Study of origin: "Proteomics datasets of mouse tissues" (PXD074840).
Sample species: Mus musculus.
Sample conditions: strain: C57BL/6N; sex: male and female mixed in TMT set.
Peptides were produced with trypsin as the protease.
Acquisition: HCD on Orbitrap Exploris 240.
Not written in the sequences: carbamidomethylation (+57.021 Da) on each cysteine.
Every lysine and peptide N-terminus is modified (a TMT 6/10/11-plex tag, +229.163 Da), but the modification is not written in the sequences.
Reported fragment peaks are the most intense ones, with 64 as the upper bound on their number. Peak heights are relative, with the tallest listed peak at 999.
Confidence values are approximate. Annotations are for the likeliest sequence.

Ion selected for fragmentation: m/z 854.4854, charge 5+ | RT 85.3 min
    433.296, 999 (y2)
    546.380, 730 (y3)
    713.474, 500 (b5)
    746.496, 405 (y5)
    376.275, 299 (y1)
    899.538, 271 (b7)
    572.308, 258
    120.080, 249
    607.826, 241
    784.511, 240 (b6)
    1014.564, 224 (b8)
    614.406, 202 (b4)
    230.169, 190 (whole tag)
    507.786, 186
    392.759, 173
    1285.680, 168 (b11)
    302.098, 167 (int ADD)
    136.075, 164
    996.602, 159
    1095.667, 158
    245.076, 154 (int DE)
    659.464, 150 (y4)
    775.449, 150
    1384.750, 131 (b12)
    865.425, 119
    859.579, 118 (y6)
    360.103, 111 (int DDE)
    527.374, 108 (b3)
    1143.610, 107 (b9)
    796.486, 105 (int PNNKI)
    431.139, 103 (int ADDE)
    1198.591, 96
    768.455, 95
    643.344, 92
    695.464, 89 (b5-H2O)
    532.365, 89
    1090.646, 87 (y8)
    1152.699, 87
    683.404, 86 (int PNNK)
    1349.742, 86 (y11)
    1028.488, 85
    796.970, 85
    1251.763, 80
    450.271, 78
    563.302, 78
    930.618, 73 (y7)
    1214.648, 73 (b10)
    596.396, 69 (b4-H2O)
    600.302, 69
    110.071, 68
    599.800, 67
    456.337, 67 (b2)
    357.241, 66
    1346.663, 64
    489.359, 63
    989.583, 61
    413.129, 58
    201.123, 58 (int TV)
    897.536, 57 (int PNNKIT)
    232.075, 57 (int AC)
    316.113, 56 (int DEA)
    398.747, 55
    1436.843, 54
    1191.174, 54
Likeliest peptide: LIASVADDEAAVPNNKITVVGVGQVGMACAISILGK
Confidence in the match: confident, 99%
Formula: C179[13C]12H326N45[15N]3O56S2 | Calculated mass: 4267.3892 Da | Error: +0.3 ppm | Protein: L-lactate dehydrogenase B chain (Ldhb, P16125) | Protein positions: 8-43 | Neutral mass: 4267.391 Da | Stretches of unproven order: L1-I2, P13-V25, G26-A28